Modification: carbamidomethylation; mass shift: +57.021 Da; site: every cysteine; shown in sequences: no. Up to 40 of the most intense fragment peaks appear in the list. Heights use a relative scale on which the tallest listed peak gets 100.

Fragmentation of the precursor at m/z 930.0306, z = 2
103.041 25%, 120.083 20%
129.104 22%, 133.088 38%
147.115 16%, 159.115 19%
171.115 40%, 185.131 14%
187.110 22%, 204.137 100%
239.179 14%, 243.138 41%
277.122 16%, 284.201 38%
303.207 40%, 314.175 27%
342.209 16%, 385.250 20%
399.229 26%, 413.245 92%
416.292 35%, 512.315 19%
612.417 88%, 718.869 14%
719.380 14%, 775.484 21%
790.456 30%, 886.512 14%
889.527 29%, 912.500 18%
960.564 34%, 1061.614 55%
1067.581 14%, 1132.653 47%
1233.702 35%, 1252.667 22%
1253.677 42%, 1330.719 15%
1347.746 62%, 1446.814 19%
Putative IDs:
* VAIEVNTATANYPVLVGK 0.99
PTMs: none
Calculated monoisotopic mass: 1858.0200 Da
Mass error: +14.3 ppm
Explained intensity: 74%
Cleavages seen: 15 of 17
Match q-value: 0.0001
Protein: 3-dehydroquinate synthase (aroB, A0A1D2LLQ3)
Residues: 2-19
Taxon: Brochothrix thermosphacta
Matched peaks:
103.041 25% = none, 120.083 20% = none
129.104 22% = y1-18, 133.088 38% = none
147.115 16% = y1, 159.115 19% = none
171.115 40% = b2, 185.131 14% = int AI
187.110 22% = y2-17, 204.137 100% = y2
239.179 14% = none, 243.138 41% = int IE
277.122 16% = none, 284.201 38% = b3
303.207 40% = y3, 314.175 27% = int AIE
342.209 16% = int IEV, 385.250 20% = a4
399.229 26% = none, 413.245 92% = b4
416.292 35% = y4, 512.315 19% = b5
612.417 88% = y6, 718.869 14% = none
719.380 14% = none, 775.484 21% = y7
790.456 30% = none, 886.512 14% = none
889.527 29% = y8, 912.500 18% = none
960.564 34% = y9, 1061.614 55% = y10
1067.581 14% = none, 1132.653 47% = y11
1233.702 35% = y12, 1252.667 22% = none
1253.677 42% = none, 1330.719 15% = y13-17
1347.746 62% = y13, 1446.814 19% = y14

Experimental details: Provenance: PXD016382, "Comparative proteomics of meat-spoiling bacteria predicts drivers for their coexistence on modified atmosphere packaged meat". Experimental condition: material: bacterial cells; medium: meat simulation medium; time: exponential growth phase. Digestion was done with trypsin. Instrument: Q Exactive HF-X, HCD.